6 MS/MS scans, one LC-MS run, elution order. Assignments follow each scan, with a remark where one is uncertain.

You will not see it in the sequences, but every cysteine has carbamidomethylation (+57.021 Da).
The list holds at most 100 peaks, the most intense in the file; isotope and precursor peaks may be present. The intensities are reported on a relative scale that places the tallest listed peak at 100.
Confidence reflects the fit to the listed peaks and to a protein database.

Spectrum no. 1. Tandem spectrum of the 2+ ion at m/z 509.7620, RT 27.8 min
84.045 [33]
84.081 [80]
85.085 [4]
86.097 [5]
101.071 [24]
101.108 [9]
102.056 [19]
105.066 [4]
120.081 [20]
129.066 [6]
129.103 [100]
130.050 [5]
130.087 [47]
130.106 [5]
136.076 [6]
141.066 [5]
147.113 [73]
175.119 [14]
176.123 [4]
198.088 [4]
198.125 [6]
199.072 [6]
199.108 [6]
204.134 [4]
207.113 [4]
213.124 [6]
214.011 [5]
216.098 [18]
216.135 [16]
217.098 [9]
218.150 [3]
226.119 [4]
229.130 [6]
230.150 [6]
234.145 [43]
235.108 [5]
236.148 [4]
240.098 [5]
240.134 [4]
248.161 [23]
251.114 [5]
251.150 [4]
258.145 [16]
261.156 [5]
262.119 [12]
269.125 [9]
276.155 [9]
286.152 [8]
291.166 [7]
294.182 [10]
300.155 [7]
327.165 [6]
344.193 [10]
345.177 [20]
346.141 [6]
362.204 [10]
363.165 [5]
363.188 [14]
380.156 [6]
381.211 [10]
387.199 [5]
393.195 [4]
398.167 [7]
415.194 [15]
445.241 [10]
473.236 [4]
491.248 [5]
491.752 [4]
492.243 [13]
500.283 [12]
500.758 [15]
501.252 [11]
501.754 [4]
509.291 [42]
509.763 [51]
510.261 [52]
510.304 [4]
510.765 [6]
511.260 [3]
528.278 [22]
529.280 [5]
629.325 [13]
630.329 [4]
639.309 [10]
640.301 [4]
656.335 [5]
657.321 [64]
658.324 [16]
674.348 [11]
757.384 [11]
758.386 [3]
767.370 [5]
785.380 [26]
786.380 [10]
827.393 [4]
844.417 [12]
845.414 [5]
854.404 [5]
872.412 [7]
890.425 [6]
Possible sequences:
1. EREIEQSK (confidence 0.99)
Modified residues: none; Molecular formula: C41H71N13O17; Share of listed intensity explained: 71%; Protein: Large ribosomal subunit protein uL29 (rpmC, P66172); Species: Staphylococcus aureus; Measured neutral mass: 1017.509 Da
Explained peaks:
84.045  immonium E-H2O
84.081  immonium K-NH3
85.085  immonium K-NH3 13C
86.097  immonium L/I
101.071  immonium Q
101.108  immonium K
102.056  a(1)
129.103  y(1)-H2O
130.087  y(1)-NH3
130.106  y(1)-H2O 13C
147.113  y(1)
198.088  int QS-H2O
216.098  int QS
216.135  y(2)-H2O
234.145  y(2)
269.125  b(2)-NH3
286.152  b(2)
344.193  y(3)-H2O
345.177  y(3)-NH3
362.204  y(3)
387.199  a(3)
393.195  b(6)++
398.167  b(3)-NH3
415.194  b(3)
445.241  y(7)++
473.236  y(4)-H2O
491.248  y(4)
500.283  a(4)
500.758  precursor-H2O++
501.252  precursor-NH3++
501.754  precursor-NH3++ 13C
509.763  precursor++
510.261  precursor++ 13C
510.765  precursor++ 13C2
528.278  b(4)
529.280  b(4) 13C
629.325  a(5)
630.329  a(5) 13C
639.309  b(5)-H2O
640.301  b(5)-NH3
657.321  b(5)
658.324  b(5) 13C
757.384  a(6)
758.386  a(6) 13C
767.370  b(6)-H2O
785.380  b(6)
786.380  b(6) 13C
844.417  a(7)
845.414  a(7) 13C
854.404  b(7)-H2O
872.412  b(7)

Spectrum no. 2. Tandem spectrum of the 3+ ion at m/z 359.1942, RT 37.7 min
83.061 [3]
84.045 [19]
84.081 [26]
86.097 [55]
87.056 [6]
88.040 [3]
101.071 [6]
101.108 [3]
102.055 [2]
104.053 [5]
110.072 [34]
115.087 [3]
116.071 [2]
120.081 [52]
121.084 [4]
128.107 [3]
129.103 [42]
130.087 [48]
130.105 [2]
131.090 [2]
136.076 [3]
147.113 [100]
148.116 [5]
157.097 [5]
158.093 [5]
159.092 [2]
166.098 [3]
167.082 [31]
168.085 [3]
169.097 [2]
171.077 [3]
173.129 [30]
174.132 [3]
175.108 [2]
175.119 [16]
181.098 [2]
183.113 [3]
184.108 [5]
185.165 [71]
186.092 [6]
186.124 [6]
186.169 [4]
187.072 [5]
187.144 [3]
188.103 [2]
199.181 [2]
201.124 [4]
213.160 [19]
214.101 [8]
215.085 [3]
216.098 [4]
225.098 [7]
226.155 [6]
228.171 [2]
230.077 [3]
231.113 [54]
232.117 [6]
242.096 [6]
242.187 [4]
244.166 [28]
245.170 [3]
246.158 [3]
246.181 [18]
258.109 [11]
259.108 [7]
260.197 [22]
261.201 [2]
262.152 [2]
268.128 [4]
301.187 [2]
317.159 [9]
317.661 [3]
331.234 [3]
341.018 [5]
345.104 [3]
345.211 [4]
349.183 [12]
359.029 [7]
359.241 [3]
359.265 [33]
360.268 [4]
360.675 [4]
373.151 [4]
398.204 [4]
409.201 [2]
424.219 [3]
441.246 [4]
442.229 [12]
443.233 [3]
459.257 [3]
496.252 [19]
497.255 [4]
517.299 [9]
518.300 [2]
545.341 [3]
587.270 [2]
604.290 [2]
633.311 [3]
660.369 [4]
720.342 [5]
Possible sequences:
1. TTNVDELKR (confidence 0.80)
Measured neutral mass: 1074.561 Da
Explained peaks:
84.045  immonium E-H2O
84.081  immonium K-NH3
86.097  immonium L/I
87.056  immonium N
88.040  immonium D
101.108  immonium K
102.055  immonium E
158.093  y(1)-NH3
175.108  a(2)
175.119  y(1)
398.204  b(4)-H2O
442.229  b(8)-H2O++
545.341  y(4)
660.369  y(5)
Probably co-isolated: QMPSHFSSR, charge 3, m/z 359.50; its peaks: y(2) 262.152, y(3) 349.183, y(4) 496.252, y(5) 633.311, y(6) 720.342

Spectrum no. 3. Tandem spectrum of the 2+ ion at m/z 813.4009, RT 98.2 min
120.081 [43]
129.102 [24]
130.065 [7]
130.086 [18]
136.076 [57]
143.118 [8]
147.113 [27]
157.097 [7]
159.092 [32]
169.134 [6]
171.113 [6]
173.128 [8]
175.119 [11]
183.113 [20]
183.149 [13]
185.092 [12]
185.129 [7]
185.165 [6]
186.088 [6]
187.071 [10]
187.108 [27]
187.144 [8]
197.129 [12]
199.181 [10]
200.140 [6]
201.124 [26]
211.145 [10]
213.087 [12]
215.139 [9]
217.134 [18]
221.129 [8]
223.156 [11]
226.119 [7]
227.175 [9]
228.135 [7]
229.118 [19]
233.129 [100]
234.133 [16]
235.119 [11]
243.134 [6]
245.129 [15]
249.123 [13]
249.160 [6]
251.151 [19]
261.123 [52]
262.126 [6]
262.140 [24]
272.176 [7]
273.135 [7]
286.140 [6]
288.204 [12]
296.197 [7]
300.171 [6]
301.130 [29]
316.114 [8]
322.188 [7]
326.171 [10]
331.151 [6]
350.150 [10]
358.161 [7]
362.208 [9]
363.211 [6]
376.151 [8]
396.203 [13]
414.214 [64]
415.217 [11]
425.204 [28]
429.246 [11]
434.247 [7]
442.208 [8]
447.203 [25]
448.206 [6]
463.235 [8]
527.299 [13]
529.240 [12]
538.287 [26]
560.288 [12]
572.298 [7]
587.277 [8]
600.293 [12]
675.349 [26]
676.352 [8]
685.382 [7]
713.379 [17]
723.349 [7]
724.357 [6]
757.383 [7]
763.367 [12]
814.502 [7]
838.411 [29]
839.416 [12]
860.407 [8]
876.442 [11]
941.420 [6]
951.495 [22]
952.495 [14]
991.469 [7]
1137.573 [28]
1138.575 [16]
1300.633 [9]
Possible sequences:
1. LDPYWLYHLYDK (confidence 0.99)
Modified residues: none; Molecular formula: C81H108N16O20; Share of listed intensity explained: 44%; Measured neutral mass: 1624.787 Da
Explained peaks:
129.102  y(1)-H2O
130.086  y(1)-NH3
136.076  immonium Y
147.113  y(1)
159.092  immonium W
201.124  a(2)
229.118  b(2)
262.140  y(2)
326.171  b(3)
376.151  int DPY
414.214  int LYH
415.217  int LYH 13C
425.204  y(3)
447.203  int PYW
448.206  int PYW 13C
463.235  int YWL
527.299  int LYHL
529.240  int HLYD
538.287  y(4)
560.288  y(8)-H2O++
600.293  int WLYH
675.349  y(5)
676.352  y(5) 13C
723.349  int PYWLY
724.357  int PYWLY 13C
838.411  y(6)
839.416  y(6) 13C
860.407  int PYWLYH
951.495  y(7)
952.495  y(7) 13C
1137.573  y(8)
1138.575  y(8) 13C
1300.633  y(9)

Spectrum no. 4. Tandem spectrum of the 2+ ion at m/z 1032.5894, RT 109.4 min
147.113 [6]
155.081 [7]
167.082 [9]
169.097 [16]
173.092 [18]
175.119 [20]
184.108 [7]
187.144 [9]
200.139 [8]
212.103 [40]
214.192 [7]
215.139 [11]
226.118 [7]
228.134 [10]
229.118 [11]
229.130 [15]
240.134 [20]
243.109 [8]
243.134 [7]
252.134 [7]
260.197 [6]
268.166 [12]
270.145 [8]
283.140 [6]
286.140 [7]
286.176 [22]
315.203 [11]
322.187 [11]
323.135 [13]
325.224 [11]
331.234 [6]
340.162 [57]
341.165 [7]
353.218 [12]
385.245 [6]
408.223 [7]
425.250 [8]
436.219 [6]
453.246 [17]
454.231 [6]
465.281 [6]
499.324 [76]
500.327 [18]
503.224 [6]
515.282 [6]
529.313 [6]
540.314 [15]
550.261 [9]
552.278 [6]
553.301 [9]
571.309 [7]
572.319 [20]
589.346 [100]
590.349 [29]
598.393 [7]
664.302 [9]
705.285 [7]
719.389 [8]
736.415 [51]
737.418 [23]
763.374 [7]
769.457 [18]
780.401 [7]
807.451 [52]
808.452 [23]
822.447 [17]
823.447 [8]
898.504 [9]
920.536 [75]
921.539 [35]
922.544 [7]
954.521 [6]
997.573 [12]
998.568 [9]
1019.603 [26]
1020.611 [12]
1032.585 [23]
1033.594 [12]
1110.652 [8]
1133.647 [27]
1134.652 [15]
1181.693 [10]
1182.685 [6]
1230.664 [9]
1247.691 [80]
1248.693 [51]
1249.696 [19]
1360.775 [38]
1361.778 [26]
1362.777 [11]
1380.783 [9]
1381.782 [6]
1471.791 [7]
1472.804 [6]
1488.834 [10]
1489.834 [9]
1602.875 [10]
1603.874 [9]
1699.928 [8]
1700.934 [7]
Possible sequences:
1. TAIVEGLAQAIVEGNVPAAIK (confidence 0.99)
Modified residues: none; Molecular formula: C92H158N24O29; Share of listed intensity explained: 19%; Protein: ATP-dependent Clp protease ATP-binding subunit ClpL (clpL, Q99R88); Species: Staphylococcus aureus; Measured neutral mass: 2063.164 Da
Explained peaks:
147.113  y(1)
155.081  b(2)-H2O
173.092  b(2)
260.197  y(2)
268.166  b(3)-H2O
286.176  b(3)
331.234  y(3)
385.245  b(4)
499.324  y(5)
500.327  y(5) 13C
553.301  b(6)-H2O
571.309  b(6)
598.393  y(6)
769.457  y(8)
898.504  y(9)
954.521  b(10)
997.573  y(10)
998.568  y(10) 13C
1032.585  precursor++
1110.652  y(11)
1181.693  y(12)
1182.685  y(12) 13C
1380.783  y(14)
1381.782  y(14) 13C
Probably co-isolated: SDYPNQINNVLAFPGIFR, charge 2, m/z 1033.03; its peaks: y(1) 175.119, y(2) 322.187, y(5) 589.346, b(6) 705.285, y(6) 736.415, y(7) 807.451, y(8) 920.536, y(9) 1019.603, y(10) 1133.647, y(11) 1247.691, y(12) 1360.775, y(13) 1488.834, y(14) 1602.875, y(15) 1699.928

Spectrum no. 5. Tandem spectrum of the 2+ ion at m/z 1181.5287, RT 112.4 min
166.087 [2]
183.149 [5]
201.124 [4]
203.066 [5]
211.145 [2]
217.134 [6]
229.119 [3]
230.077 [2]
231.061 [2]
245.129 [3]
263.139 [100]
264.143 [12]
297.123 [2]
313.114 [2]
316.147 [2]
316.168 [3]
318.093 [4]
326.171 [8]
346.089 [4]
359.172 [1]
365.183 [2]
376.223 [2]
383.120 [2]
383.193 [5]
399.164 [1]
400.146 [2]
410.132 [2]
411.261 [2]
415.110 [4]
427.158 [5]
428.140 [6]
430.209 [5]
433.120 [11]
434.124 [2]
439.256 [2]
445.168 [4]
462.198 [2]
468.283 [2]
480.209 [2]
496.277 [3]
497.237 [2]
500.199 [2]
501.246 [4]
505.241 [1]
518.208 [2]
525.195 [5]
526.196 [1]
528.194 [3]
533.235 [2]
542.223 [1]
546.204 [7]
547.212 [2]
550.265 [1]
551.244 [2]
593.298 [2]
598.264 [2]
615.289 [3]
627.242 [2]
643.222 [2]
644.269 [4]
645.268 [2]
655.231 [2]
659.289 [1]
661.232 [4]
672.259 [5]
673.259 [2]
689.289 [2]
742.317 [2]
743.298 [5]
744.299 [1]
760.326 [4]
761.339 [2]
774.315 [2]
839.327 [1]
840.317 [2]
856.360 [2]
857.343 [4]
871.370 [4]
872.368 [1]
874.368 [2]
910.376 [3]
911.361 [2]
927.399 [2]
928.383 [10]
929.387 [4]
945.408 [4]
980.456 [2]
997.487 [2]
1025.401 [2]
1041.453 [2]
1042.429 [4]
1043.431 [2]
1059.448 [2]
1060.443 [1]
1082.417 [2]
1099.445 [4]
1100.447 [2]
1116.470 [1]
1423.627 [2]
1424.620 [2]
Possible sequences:
1. QSDNPFANANGPIDISDDDLPF (confidence 0.99)
Modified residues: none; Molecular formula: C102H148N26O39; Share of listed intensity explained: 73%; Measured neutral mass: 2361.043 Da
Explained peaks:
166.087  y(1)
183.149  int PI-CO
201.124  int IS
203.066  int SD
211.145  int PI
229.119  int ID
230.077  int DN
231.061  int DD
245.129  y(2)-H2O
263.139  y(2)
264.143  y(2) 13C
313.114  b(3)-H2O
316.168  int PFA
318.093  int SDD
326.171  int PID
346.089  int DDD
359.172  int NPF
376.223  y(3)
383.193  int GPID
427.158  b(4)-H2O
428.140  b(4)-NH3
430.209  int NPFA
433.120  int SDDD
434.124  int SDDD 13C
439.256  int PIDI
445.168  b(4)
501.246  int PFANA
525.195  b(5)-NH3
526.196  b(5)-NH3 13C
542.223  b(5)
615.289  int PFANAN
672.259  b(6)-NH3
673.259  b(6)-NH3 13C
689.289  b(6)
742.317  b(7)-H2O
743.298  b(7)-NH3
744.299  b(7)-NH3 13C
760.326  b(7)
856.360  b(8)-H2O
857.343  b(8)-NH3
874.368  b(8)
927.399  b(9)-H2O
928.383  b(9)-NH3
929.387  b(9)-NH3 13C
945.408  b(9)
1042.429  b(10)-NH3
1043.431  b(10)-NH3 13C
1059.448  b(10)
1060.443  b(10) 13C
1099.445  b(11)-NH3
1100.447  b(11)-NH3 13C
1116.470  b(11)
1423.627  b(14)-H2O
1424.620  b(14)-NH3

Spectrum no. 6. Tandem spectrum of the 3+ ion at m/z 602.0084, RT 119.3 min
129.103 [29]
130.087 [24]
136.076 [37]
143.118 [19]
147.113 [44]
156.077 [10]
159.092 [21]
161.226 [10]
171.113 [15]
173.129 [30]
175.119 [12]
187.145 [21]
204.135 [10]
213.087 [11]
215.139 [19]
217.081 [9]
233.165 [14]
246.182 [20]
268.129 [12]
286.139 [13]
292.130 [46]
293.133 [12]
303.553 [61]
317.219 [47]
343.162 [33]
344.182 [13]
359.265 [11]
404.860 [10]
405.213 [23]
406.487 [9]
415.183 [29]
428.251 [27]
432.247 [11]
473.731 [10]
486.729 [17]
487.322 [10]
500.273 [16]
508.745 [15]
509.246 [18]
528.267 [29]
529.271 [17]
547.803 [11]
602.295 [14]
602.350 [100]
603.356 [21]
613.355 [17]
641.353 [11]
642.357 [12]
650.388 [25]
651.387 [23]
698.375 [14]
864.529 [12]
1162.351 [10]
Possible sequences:
1. IPSTEIVAETIYQIVK (confidence 0.99)
Modified residues: none; Molecular formula: C83H138N18O26; Share of listed intensity explained: 34%; Protein: 6-carboxy-5,6,7,8-tetrahydropterin synthase (queD, A0A8S1ID13); Species: Staphylococcus aureus; Measured neutral mass: 1803.003 Da
Explained peaks:
129.103  y(1)-H2O
130.087  y(1)-NH3
136.076  immonium Y
147.113  y(1)
246.182  y(2)
268.129  int PST-H2O
286.139  int PST
344.182  int TEI
359.265  y(3)
405.213  int IYQ
415.183  int PSTE
487.322  y(4)
500.273  a(5)
528.267  b(5)
529.271  b(5) 13C
613.355  a(6)
641.353  b(6)
650.388  y(5)

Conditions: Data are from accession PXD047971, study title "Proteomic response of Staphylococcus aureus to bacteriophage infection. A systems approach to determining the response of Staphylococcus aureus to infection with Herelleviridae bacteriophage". Sample organism: Staphylococcus aureus. Cells were lysed with lysostaphin and deoxycholate, reduced with TCEP, alkylated with chloroacetamide, precipitated with chloroform-methanol, digested with trypsin and desalted on C18. Analysis was by nanoLC reversed-phase C18 on a Q Exactive HF-X with nano-ESI. Sample details: strain: SA191REV (sequence type 239); material: cells; medium: LB. For digestion, trypsin was used.